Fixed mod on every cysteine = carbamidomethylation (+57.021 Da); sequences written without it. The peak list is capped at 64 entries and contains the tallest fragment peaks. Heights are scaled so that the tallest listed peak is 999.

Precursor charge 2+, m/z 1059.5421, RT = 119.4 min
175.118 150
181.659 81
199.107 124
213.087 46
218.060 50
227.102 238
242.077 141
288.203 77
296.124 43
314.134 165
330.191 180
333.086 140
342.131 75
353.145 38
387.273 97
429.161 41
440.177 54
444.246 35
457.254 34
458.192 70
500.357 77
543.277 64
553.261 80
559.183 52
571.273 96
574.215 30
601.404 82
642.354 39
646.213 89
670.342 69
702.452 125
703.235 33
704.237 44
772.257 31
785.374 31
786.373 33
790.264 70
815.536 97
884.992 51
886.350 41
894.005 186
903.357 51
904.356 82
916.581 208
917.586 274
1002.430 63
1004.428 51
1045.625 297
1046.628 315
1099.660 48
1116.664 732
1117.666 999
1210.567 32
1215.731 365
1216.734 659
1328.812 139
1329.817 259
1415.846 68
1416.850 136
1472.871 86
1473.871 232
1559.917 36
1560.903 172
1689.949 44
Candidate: GCDPESGSLVAETLTTLVLR
Match confidence: 99%
Mods: only the fixed ones
Chemical formula: C89H152N24O33S
Theoretical neutral mass: 2117.0674 Da
Mass error: +1.0 ppm
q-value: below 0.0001
From protein: 3-hydroxyacyl-thioester dehydratase Y (htdY, I6YBZ8)
Species: Mycobacterium tuberculosis
Measured neutral mass: 2117.070 Da
Fragment ions: y(1)+ 175.118, b(2)+ 218.060, y(2)+ 288.203, int. PES-H2O 296.124, int. PES 314.134, b(3)+ 333.086, int. DPE 342.131, y(3)+ 387.273, int. DPES 429.161, int. PESGS 458.192, y(4)+ 500.357, b(5)+ 559.183, int. PESGSL 571.273, y(5)+ 601.404, b(6)+ 646.213, y(6)+ 702.452, b(7)+ 703.235, b(8)-H2O+ 772.257, b(8)+ 790.264, y(7)+ 815.536, y(17)-NH3++ 884.992, b(9)+ 903.357, y(8)+ 916.581, b(10)+ 1002.430, y(9)+ 1045.625, y(9)+ isotope 1046.628, y(10)+ 1116.664, y(10)+ isotope 1117.666, y(11)+ 1215.731, y(12)+ 1328.812, y(13)+ 1415.846, y(14)+ 1472.871

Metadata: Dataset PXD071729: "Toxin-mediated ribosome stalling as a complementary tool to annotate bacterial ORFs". In terms of species, the sample is from Mycobacterium tuberculosis H37Rv. Digested with trypsin. Instrument used: Orbitrap Eclipse.